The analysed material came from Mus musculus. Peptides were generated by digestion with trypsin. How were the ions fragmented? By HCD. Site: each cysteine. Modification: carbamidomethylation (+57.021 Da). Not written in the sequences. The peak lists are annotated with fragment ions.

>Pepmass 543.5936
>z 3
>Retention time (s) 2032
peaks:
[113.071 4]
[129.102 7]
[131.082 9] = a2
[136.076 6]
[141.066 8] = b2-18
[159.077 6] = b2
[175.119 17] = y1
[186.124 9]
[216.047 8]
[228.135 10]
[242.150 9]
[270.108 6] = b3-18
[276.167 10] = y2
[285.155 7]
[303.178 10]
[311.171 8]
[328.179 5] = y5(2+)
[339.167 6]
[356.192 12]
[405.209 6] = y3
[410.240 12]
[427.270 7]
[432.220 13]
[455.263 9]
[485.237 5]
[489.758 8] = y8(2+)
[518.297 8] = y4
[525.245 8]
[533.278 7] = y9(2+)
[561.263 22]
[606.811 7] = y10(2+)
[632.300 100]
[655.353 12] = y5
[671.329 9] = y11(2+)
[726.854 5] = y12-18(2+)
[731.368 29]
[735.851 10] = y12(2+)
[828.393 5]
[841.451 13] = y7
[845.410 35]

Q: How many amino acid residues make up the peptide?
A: 14 residues.

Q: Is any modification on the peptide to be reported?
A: No, there is none to report.

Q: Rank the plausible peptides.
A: GTEEFSHSVHIETR
Confidence: 99%
Probably mixed in: AGLNVAEEGAR [z=2] - 242.150: b3, 303.178: y3, 356.192: b4, 432.220: y4, 455.263: b5, 561.263: y5, 632.300: y6, 731.368: y7, 845.410: y8